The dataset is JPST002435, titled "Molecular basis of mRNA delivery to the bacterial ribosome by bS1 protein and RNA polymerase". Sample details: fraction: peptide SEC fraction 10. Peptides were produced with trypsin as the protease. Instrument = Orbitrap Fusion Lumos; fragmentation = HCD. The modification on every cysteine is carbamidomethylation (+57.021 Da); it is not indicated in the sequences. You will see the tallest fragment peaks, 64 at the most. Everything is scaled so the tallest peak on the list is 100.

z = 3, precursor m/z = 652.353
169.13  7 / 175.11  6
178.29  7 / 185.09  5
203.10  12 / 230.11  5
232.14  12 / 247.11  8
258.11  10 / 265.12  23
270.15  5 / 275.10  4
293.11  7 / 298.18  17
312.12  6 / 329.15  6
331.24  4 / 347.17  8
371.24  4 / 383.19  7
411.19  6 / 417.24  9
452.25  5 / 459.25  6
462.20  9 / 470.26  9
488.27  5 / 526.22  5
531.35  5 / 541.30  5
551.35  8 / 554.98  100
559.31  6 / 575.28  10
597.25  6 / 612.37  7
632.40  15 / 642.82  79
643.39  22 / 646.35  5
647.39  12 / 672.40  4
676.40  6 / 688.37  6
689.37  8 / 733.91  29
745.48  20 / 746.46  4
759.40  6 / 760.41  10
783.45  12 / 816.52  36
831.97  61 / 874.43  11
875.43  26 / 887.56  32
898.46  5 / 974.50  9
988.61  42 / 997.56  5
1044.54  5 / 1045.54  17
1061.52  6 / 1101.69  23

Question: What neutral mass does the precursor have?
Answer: From (m/z − 1.00728) × 3 we get 1954.037 Da.

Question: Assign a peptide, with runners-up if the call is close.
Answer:
  EYPVDQLINHVYLPVR | 99%

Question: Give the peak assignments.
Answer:
| m/z | ion |
|---|---|
| 265.12 | a(2) |
| 275.10 | b(2)-H2O |
| 293.11 | b(2) |
| 371.24 | y(3) |
| 470.26 | int DQLI |
| 554.98 | y(14)+++ |
| 612.37 | y(10)++ |
| 646.35 | precursor-H2O+++ |
| 647.39 | y(5) |
| 676.40 | y(11)++ |
| 733.91 | y(12)++ |
| 746.46 | y(6) |
| 783.45 | y(13)++ |
| 831.97 | y(14)++ |
| 997.56 | y(8) |